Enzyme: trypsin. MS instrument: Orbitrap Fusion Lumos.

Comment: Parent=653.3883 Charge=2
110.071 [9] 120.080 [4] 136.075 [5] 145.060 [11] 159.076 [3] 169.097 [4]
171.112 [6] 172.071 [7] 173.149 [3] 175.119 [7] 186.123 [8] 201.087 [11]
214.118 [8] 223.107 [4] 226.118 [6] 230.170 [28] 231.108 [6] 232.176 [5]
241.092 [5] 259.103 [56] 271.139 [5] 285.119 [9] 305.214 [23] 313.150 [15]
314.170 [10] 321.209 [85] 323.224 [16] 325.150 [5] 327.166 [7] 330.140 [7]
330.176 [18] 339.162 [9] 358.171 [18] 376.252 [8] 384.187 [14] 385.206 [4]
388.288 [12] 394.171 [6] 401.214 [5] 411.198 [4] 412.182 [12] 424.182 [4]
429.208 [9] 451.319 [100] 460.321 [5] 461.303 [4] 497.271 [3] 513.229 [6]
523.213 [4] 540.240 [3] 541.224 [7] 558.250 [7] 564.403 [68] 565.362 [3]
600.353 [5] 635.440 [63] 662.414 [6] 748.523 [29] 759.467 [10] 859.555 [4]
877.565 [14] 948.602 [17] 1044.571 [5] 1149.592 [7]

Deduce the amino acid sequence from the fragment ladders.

The precursor m/z of 653.3883 at charge 2+ translates to a neutral mass of 1304.762 Da.

Starting from water plus a proton (19.018), the y series reads from the C-terminus:
y1 451.319: +432.301 = K(+304.21)
y2 564.403: +113.084 = L/I
y3 635.440: +71.037 = A
y4 748.523: +113.083 = L/I
y5 877.565: +129.042 = E
y6 948.602: +71.037 = A
MH+ - last y ion: 357.17 = a gap (residues unknown)

Starting from a proton (1.007), the b series reads from the N-terminus:
b2 145.060: +144.053 = a gap consistent with G + S
b3 259.103: +114.043 = N
b4 358.171: +99.068 = V
b5 429.208: +71.037 = A
b6 558.250: +129.042 = E

Combined: [gap 144.053]NVAELALK[+304.2071]. These steps give only the mass of each gap. Mass does not tell L from I, so L stands for either.

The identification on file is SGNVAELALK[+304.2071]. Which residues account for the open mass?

SG weighs 144.053, for the gap of 144.053.
The whole peptide comes to 1304.762 Da, against 1304.762 measured.

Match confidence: 99%
Assigned peaks: {"y1": 451.319, "y2": 564.403, "y3": 635.440, "y4": 748.523, "y5": 877.565, "y6": 948.602, "b2": 145.060, "b3": 259.103, "b4": 358.171, "b5": 429.208, "b6": 558.250, "y5-H2O": 859.555, "b3-H2O": 241.092, "b5-H2O": 411.198, "b5-NH3": 412.182, "b6-H2O": 540.240, "b6-NH3": 541.224, "a3": 231.108, "a4": 330.176, "a5": 401.214, "internal VA": 171.112, "internal GN": 172.071, "internal NV-CO": 186.123, "internal AE": 201.087, "internal NV": 214.118, "internal GNV": 271.139, "internal AEL": 314.170, "internal AELA": 385.206, "intact tag": 305.214}